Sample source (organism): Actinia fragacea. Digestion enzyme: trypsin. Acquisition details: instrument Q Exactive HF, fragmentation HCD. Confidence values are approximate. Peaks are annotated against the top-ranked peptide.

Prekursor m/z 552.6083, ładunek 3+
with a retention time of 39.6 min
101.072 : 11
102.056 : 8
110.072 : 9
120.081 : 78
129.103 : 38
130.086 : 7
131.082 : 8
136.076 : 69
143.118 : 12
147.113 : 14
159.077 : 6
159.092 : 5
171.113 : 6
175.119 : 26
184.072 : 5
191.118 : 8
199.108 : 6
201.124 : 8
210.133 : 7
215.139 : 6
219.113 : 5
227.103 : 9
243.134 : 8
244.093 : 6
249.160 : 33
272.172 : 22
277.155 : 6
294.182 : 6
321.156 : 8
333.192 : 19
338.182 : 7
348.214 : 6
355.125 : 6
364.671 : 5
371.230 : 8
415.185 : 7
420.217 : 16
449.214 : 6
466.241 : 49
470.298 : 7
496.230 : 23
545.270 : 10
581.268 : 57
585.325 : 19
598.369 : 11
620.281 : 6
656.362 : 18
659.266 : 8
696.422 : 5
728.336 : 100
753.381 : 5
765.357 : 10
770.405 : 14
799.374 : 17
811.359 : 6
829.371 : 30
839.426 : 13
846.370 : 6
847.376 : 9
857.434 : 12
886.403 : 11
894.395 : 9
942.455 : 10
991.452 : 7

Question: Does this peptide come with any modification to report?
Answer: No reportable modification.

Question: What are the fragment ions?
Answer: 175.119 -> y(1) +R; 338.182 -> y(2) +Y; 466.241 -> y(3) +Q; 581.268 -> y(4) +D; 728.336 -> y(5) +F; 364.671 -> y(5)^2+; 799.374 -> y(6) +A; 886.403 -> y(7) +S; 371.230 -> b(3) +KLE; 470.298 -> b(4) +V; 585.325 -> b(5) +D; 656.362 -> b(6) +A; 770.405 -> b(7) +N; 857.434 -> b(8) +S; 321.156 -> y(2)-NH3; 449.214 -> y(3)-NH3; 753.381 -> b(7)-NH3; 839.426 -> b(8)-H2O; 420.217 -> b(8)-H2O^2+; 131.082 -> int SA-CO; 159.077 -> int SA; 191.118 -> int AF-CO; 215.139 -> int LE-CO; 219.113 -> int AF; 243.134 -> int LE; 244.093 -> int DQ; 415.185 -> int EVDA; 101.072 -> Q immonium; 102.056 -> E immonium; 120.081 -> F immonium; 136.076 -> Y immonium

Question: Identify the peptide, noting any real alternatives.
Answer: KLEVDANSAFDQYR
Confidence in the match: very strong

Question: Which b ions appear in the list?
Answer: b3, b4, b5, b6, b7 and b8.

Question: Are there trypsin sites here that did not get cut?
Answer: Yes, 1; the enzyme did not cut after K1.